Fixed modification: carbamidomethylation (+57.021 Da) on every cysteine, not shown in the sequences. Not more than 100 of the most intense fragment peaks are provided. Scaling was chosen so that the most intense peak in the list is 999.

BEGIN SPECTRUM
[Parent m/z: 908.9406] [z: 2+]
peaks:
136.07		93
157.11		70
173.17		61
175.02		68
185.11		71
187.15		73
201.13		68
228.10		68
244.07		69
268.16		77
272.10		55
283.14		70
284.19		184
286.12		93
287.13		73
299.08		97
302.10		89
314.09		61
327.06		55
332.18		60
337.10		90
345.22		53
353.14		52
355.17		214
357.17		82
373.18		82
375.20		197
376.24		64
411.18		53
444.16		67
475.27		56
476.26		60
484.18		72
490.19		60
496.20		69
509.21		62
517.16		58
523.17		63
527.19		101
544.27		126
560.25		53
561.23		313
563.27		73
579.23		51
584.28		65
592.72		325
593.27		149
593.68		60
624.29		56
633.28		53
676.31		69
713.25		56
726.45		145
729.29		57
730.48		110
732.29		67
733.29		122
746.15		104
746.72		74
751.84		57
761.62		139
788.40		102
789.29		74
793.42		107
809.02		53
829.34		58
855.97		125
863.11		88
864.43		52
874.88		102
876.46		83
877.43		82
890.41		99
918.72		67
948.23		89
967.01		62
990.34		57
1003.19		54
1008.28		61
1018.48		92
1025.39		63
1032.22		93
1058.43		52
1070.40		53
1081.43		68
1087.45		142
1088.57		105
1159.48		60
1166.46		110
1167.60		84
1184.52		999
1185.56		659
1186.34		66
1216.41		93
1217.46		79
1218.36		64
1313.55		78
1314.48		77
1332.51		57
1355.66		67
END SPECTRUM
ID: SLTAMEPPNSLDADSIR
Match confidence: 99%
PTMs: none | Share of listed intensity explained: 48% | Backbone bonds with an ion: 13 of 16 | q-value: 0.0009 | Neutral mass: 1815.867 Da | Cleavage: one end was not made by the enzyme
Assigned peaks:
* 1184.52 = y11+
* 1185.56 = y11+ M+1
* 592.72 = y11++
* 561.23 = y5+
* 355.17 = b4-H2O+
* 375.20 = y3+
* 284.19 = b3-H2O+
* 1087.45 = y10+
* 544.27 = y5-NH3+ or y10++
* 730.48 = b7+
* 1166.46 = y11-H2O+
* 1088.57 = y10+ M+1
* 302.10 = b3+
* 1167.60 = y11-H2O+ M+1
* 876.46 = y8+
* 357.17 = y3-H2O+
* 373.18 = b4+
* 1313.55 = y12+
* 1314.48 = y12+ M+1
* 157.11 = y1-H2O+
* 676.31 = y6+
* 175.02 = y1+
* 201.13 = b2+
* 376.24 = y3+ M+1
* 173.17 = a2+
* 476.26 = a5+
* 490.19 = y4+
* 990.34 = y9+
* 633.28 = b6+
* 1070.40 = y10-NH3+
* 345.22 = a4+

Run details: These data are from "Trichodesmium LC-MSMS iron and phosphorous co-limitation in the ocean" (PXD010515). Sample organism: Trichodesmium erythraeum IMS101. Sample conditions: strain: IMS101. Proteins were cut into peptides with trypsin. MS instrument: Orbitrap Fusion. Expect fragment mass errors of up to 0.5 m/z.